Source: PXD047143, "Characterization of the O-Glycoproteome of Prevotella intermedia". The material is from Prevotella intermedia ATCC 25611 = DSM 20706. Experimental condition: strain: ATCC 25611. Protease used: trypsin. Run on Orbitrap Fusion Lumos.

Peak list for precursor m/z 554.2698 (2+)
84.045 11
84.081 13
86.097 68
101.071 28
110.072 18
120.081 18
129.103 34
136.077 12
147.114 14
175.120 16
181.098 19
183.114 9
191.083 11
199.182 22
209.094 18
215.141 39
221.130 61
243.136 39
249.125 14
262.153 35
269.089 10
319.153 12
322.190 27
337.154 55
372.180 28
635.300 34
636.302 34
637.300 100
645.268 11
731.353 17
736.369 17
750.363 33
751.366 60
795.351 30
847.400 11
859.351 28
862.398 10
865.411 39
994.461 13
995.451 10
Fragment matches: 175.12 y1 +R, 262.15 y2 +S, 637.30 y5 +PYD, 319.15 y5(2+), 736.37 y6 +V, 865.41 y7 +E, 994.46 y8 +E, 243.14 b2 +IE, 372.18 b3 +E, 847.40 y7-H2O, 215.14 a2, 84.05 immonium E-H2O, 86.10 immonium L/I, 136.08 immonium Y
Likeliest peptide: IEEVPYDSR
Certainty: confident
Mods: none
Precursor error: +0.6 ppm
Share of listed intensity explained: 41%
Order not fixed by the main ion series: P5-D7